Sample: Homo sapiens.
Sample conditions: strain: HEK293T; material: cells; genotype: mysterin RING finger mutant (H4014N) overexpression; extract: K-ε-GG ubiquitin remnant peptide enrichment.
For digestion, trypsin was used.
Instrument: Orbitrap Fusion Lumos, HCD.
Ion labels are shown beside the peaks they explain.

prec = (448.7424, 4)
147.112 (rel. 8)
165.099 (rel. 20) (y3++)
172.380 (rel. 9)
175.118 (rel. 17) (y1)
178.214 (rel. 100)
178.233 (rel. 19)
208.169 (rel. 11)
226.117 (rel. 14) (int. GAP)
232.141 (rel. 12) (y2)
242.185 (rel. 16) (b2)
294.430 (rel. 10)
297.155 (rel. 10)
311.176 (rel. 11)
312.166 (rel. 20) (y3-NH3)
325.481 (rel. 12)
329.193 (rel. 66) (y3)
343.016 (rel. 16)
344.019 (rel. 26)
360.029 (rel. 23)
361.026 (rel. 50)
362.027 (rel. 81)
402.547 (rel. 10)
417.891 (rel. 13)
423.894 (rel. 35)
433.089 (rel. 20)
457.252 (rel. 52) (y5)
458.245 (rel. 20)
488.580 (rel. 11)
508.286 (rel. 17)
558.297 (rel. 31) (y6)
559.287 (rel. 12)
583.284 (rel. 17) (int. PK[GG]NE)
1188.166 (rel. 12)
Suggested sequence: KLPK[GG]NEPQNATGAPGR
ID confidence: 65%
Close rivals: K[GG]LPKNEPQNATGAPGR (25%)
Same sequence; the site is what is uncertain.
From protein: Ras-related protein Rab-5C (RAB5C, P51148); Protein positions: 181-196